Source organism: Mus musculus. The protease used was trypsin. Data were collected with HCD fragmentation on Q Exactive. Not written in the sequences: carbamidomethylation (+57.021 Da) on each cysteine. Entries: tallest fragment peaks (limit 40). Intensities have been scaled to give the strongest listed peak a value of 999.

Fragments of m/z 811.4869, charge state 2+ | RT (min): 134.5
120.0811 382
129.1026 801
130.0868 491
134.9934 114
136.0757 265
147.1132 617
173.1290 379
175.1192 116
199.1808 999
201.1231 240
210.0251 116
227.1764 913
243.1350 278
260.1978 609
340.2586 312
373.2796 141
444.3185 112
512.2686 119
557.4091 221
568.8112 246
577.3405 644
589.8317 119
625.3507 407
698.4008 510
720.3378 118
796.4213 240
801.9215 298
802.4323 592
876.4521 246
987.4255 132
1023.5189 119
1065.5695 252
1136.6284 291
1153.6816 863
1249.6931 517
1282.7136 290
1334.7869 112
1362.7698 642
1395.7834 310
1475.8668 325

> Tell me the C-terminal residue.
Lysine, i.e. K.

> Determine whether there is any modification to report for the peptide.
No modifications to list.

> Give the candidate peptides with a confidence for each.
LILEPNNRDIALLK (prob. 99%)

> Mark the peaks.
147.1132 y1, 260.1978 y2, 373.2796 y3, 444.3185 y4, 557.4091 y5, 1153.6816 y10, 577.3405 y10 2+, 1282.7136 y11, 1395.7834 y12, 698.4008 y12 2+, 227.1764 b2, 340.2586 b3, 1065.5695 b9, 589.8317 b10 2+, 1249.6931 b11, 625.3507 b11 2+, 1362.7698 b12, 1475.8668 b13, 129.1026 y1-H2O, 130.0868 y1-NH3, 199.1808 a2, 1334.7869 a12, 243.1350 internal-LE

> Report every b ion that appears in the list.
b2, b3, b9, b10, b11, b12 and b13.

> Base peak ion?
m/z 199.1808 is a2: the first 2 residues (LI), charge 1+, minus CO.

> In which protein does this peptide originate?
Plasminogen (Plg, P20918), residues 659 to 672.